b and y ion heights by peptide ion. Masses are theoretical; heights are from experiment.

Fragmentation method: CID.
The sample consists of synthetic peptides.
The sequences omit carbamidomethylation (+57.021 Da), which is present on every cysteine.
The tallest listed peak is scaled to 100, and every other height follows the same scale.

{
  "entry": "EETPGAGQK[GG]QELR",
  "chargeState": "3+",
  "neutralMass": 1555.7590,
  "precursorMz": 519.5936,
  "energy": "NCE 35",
  "MZ": [259.092,288.203,394.225,417.246,458.254,486.765,506.738,545.304,550.794,599.320,649.844,714.365],
  "i": [1,3,10,6,2,32,2,10,7,100,10,2],
  "assignment": ["b2","y2","y5^2+","y3","y6^2+","y7^2+","b9^2+","y4","y9^2+","y10^2+","y11^2+","y12^2+"]
}

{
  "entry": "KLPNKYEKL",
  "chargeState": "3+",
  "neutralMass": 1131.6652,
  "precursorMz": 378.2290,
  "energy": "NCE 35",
  "MZ": [132.102,242.186,260.197,276.655,340.703,372.724,389.239,437.245,446.250,501.293,502.792,552.303,581.377],
  "i": [1,2,1,7,3,100,2,5,27,3,15,5,2],
  "assignment": ["y1","b2","y2","y4^2+","y5^2+","b6^2+","y3","b7^2+","y7^2+","b8^2+","y8^2+","y4","b5"]
}

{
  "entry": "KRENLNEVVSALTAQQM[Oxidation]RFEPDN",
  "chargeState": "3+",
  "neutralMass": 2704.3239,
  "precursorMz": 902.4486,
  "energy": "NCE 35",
  "MZ": [345.140,528.289,621.251,677.378,727.902,763.420,777.353,812.375,827.450,861.909,884.458,891.479,924.388,964.997,1043.047,1052.447,1116.581,1181.103,1251.542],
  "i": [9,1,1,2,1,3,2,2,5,2,8,2,2,3,5,2,9,100,1],
  "assignment": ["y3","b4","y5","b12^2+","b13^2+","b14^2+","y6","y14^2+","b15^2+","y15^2+","b7","b16^2+","y7","b17^2+","b18^2+","y8","b19^2+","b20^2+","y10"]
}

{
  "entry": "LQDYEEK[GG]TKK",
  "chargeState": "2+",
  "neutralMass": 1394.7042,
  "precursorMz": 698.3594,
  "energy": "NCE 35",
  "MZ": [242.150,275.208,357.177,376.255,520.240,577.788,618.393,625.307,641.817,649.283,747.436,778.325,876.479,1020.463,1039.542,1121.511,1154.569,1249.606],
  "i": [28,6,38,12,50,100,51,8,69,15,56,14,59,16,70,16,90,24],
  "assignment": ["b2","y2","b3","y3","b4","y8^2+","y4","b9^2+","y9^2+","b5","y5","b6","y6","b7","y7","b8","y8","b9"]
}

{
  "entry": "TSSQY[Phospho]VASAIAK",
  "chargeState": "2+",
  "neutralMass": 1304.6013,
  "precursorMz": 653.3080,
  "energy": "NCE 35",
  "MZ": [218.150,331.234,402.271,404.178,489.303,515.752,559.268,560.340,602.784,659.409,746.276,817.313,902.438,904.345,975.382,1030.497,1088.466,1117.529,1159.503],
  "i": [7,5,5,2,16,14,100,25,7,12,5,5,28,2,3,6,9,8,2],
  "assignment": ["y2","y3","y4","b4","y5","y9^2+","y10^2+","y6","y11^2+","y7","b6","b7","y8","b8","b9","y9","b10","y10","b11"]
}

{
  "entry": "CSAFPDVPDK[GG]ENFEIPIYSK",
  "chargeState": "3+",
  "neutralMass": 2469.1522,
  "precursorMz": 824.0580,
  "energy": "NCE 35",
  "MZ": [248.070,319.107,397.208,466.175,498.774,607.345,616.274,678.255,680.796,720.429,737.817,741.385,777.324,798.899,811.351,847.425,849.472,875.872,896.959,932.415,954.473,989.403,996.540,1002.999,1076.533,1110.583,1112.052,1119.015,1155.568,1239.626,1481.763,1693.843],
  "i": [2,20,6,15,1,36,1,3,2,10,3,5,30,2,2,55,15,2,11,2,3,2,8,100,17,5,13,1,1,2,1,2],
  "assignment": ["b2","b3","y3","b4","y8^2+","y5","b10^2+","b6","b11^2+","y6","b12^2+","y11^2+","b7","y12^2+","b13^2+","y13^2+","y7","b14^2+","y14^2+","b15^2+","y15^2+","b9","y8","y16^2+","y17^2+","y9","y18^2+","b18^2+","y19^2+","y10","y11","y13"]
}

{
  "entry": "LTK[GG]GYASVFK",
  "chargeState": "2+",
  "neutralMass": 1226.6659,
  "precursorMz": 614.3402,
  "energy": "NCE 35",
  "MZ": [215.139,276.163,294.181,374.703,393.250,457.277,480.282,507.274,514.298,541.287,551.319,557.798,677.362,714.382,748.399,771.404,835.431,934.499,1013.541,1081.568,1114.589],
  "i": [4,2,9,1,4,25,11,100,3,2,12,57,6,9,6,70,2,8,20,7,1],
  "assignment": ["b2","y5^2+","y2","b6^2+","y3","b3","y4","y8^2+","b4","b9^2+","y5","y9^2+","b5","y6","b6","y7","b7","b8","y8","b9","y9"]
}

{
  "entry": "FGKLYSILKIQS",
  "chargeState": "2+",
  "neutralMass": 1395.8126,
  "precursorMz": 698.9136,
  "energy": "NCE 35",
  "MZ": [234.108,333.192,347.193,446.276,461.773,475.287,476.279,582.363,588.372,596.869,609.340,625.379,646.392,788.488,809.456,922.540,951.551,1050.635,1064.635,1163.719],
  "i": [4,11,6,28,2,19,5,13,25,18,32,12,100,35,19,26,42,21,22,34],
  "assignment": ["y2","b3","y3","b4","b8^2+","y4","y8^2+","b10^2+","y5","y10^2+","b5","y11^2+","b11^2+","y7","b7","b8","y8","b9","y9","b10"]
}

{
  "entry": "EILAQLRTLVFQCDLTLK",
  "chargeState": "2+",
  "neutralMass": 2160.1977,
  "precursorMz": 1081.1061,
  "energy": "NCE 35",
  "MZ": [356.218,361.245,427.255,474.329,519.819,555.314,569.353,589.356,668.398,669.360,706.917,747.411,749.386,786.932,803.953,824.499,844.445,867.982,877.445,900.987,903.501,925.547,951.511,960.043,1008.053,1016.585,1024.513,1038.631,1123.582,1137.699,1236.666,1284.767,1337.713,1412.826,1493.814,1572.857,1606.899,1687.884,1734.957,1800.968,1805.994,1902.015],
  "i": [2,8,2,26,2,3,2,7,3,2,2,11,19,3,2,16,5,5,14,2,5,11,9,9,12,25,58,39,15,100,9,47,11,32,6,8,3,40,1,14,2,8],
  "assignment": ["b3","y3","b4","y4","b9^2+","b5","b10^2+","y5","b6","y11^2+","b12^2+","y12^2+","y6","b13^2+","y13^2+","b7","b14^2+","y14^2+","y7","b15^2+","y15^2+","b8","b16^2+","y16^2+","b17^2+","y17^2+","y8","b9","y9","b10","y10","b11","y11","b12","y12","b13","y13","b14","y14","b15","y15","b16"]
}

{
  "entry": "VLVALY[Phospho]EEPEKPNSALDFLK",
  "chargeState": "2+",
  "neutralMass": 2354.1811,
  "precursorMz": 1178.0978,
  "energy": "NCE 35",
  "MZ": [383.265,407.265,496.349,522.292,566.822,631.343,635.376,679.869,706.413,724.857,739.379,744.391,793.445,808.912,868.422,907.488,917.455,930.427,974.969,986.969,997.464,1004.541,1022.487,1048.503,1072.022,1094.517,1105.045,1128.564,1132.636,1223.560,1261.679,1351.655,1358.731,1448.707,1487.774,1562.750,1616.817,1720.819,1833.903,1859.846,1948.930,1972.930],
  "i": [1,13,4,5,3,1,4,2,8,2,7,1,5,1,9,3,3,4,4,15,40,59,24,10,25,4,3,26,24,9,5,6,100,1,18,6,14,3,4,5,18,2],
  "assignment": ["b4","y3","b5","y4","y10^2+","y11^2+","y5","y12^2+","y6","b12^2+","b6","y13^2+","y7","y14^2+","b7","y8","b16^2+","y15^2+","b17^2+","y16^2+","b8","y9","y17^2+","b18^2+","y18^2+","b9","b19^2+","y19^2+","y10","b10","y11","b11","y12","b12","y13","b13","y14","b15","b16","y15","b17","y16"]
}

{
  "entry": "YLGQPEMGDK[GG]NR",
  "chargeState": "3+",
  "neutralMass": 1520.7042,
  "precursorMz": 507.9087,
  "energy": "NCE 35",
  "MZ": [277.155,289.162,352.178,417.698,462.235,482.219,530.746,531.300,594.775,623.286,646.327,679.828,688.330,703.348,834.389,1060.484],
  "i": [12,1,2,4,5,2,39,20,2,100,1,6,3,5,2,4],
  "assignment": ["b2","y2","y5^2+","y6^2+","b4","y7^2+","y8^2+","y3","y9^2+","y10^2+","y4","y11^2+","b6","y5","y6","y8"]
}

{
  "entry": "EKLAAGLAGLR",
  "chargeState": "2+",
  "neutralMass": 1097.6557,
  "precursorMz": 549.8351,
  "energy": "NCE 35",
  "MZ": [175.119,258.145,288.203,329.206,345.224,371.229,416.262,421.266,442.266,485.314,513.303,529.346,570.325,586.367,657.404,683.409,728.441,754.446,841.525,924.551],
  "i": [3,15,2,6,15,36,23,2,17,22,14,9,1,82,67,6,88,6,100,3],
  "assignment": ["y1","b2","y2","y7^2+","y3","b3","y4","y9^2+","b4","y10^2+","b5","y5","b6","y6","y7","b7","y8","b8","y9","b10"]
}

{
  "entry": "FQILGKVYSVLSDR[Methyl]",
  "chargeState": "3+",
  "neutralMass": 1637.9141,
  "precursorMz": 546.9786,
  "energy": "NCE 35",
  "MZ": [189.135,252.642,276.134,302.177,304.162,344.213,345.693,389.218,391.194,393.747,427.224,475.279,476.759,502.302,504.278,518.795,540.806,559.324,568.329,569.317,603.346,624.871,625.859,668.387,682.401,687.419,690.378,725.901,746.430,786.487,853.441,949.551,952.510,1036.583,1135.651],
  "i": [7,6,29,4,5,2,3,13,37,2,5,8,2,12,39,43,100,15,14,20,8,17,26,7,99,3,15,4,3,3,2,5,1,2,3],
  "assignment": ["y1","y4^2+","b2","y5^2+","y2","b6^2+","y6^2+","b3","y3","b7^2+","y7^2+","b8^2+","y8^2+","b4","y4","b9^2+","y9^2+","b5","b10^2+","y10^2+","y5","b11^2+","y11^2+","b12^2+","y12^2+","b6","y6","b13^2+","y13^2+","b7","y7","b8","y8","b9","b10"]
}